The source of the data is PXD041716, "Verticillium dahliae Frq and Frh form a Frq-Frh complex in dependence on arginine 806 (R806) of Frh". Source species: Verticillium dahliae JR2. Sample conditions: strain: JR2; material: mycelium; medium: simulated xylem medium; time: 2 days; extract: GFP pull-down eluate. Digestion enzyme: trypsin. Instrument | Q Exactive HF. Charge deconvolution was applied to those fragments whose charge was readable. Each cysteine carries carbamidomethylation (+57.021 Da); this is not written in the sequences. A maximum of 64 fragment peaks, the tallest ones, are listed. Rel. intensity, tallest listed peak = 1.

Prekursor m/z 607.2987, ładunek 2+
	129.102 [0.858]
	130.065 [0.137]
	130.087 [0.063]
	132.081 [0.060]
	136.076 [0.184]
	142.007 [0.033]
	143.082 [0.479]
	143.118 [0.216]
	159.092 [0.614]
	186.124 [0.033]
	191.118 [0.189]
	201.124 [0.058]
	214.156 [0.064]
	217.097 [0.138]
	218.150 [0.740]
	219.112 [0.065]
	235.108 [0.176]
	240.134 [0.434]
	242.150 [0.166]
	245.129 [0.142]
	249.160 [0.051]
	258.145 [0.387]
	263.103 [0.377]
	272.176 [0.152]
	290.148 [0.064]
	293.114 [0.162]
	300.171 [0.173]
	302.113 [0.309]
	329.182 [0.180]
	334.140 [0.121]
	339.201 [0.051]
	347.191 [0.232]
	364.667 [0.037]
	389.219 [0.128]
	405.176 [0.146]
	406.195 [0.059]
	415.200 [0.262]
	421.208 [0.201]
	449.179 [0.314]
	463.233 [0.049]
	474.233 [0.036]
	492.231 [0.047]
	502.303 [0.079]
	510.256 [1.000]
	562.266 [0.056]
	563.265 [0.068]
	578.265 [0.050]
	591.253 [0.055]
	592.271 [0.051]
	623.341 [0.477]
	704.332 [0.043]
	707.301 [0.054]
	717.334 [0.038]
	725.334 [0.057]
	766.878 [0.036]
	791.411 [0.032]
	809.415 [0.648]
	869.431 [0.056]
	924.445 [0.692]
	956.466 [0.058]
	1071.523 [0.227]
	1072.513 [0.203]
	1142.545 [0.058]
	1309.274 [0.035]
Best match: AAFDWIYEKA
Match probability: 0.99
Close rivals: none close
Elemental formula: C59H80N12O16
Calculated monoisotopic mass: 1212.5815 Da
Mass error: +1.1 ppm
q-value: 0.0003
Observed mass: 1212.583 Da
Specificity: one end was not made by the enzyme
Residues whose order the peaks leave open: K9-A10
Assignments:
136.08  imm Y
143.08  b2
159.09  imm W
191.12  AF-CO internal
201.12  y2-NH3
218.15  y2
219.11  AF internal
235.11  FD-CO internal
240.13  EK-H2O internal
258.15  EK internal
263.10  FD internal
272.18  WI-CO internal
290.15  b3
293.11  YE internal
300.17  WI internal
302.11  DW internal
329.18  y3-H2O
334.14  AFD internal
347.19  y3
405.18  b4
406.20  IYE internal
415.20  DWI internal
421.21  YEK internal
449.18  FDW internal
463.23  WIY internal
510.26  y4
562.27  FDWI internal
563.27  y9-NH3 2+
591.25  b5
592.27  WIYE internal
623.34  y5
704.33  b6
791.41  y6-H2O
809.42  y6
924.45  y7
1071.52  y8
1142.55  y9